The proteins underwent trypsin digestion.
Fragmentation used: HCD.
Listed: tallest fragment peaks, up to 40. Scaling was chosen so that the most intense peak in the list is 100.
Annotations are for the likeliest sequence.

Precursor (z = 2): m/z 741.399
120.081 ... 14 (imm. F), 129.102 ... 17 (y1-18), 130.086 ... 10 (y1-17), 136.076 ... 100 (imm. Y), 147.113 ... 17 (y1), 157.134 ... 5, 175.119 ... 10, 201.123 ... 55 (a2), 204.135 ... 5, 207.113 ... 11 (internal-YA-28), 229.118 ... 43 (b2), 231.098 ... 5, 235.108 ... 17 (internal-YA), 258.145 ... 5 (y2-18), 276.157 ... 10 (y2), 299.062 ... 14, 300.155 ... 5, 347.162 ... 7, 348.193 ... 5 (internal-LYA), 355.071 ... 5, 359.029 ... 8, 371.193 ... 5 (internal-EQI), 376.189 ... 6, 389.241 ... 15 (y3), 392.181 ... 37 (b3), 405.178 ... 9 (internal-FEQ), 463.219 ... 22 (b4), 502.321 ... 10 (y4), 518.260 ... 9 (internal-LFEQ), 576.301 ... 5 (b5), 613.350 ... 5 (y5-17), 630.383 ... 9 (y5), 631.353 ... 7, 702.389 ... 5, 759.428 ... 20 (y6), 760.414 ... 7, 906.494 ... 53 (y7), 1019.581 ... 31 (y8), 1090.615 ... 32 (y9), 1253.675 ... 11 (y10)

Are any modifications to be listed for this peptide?
No, none.

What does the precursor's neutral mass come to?
Computed: 1480.783 Da. Method: (m/z − 1.00728) × 2.

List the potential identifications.
DLYALFEQILEK - confident, 99%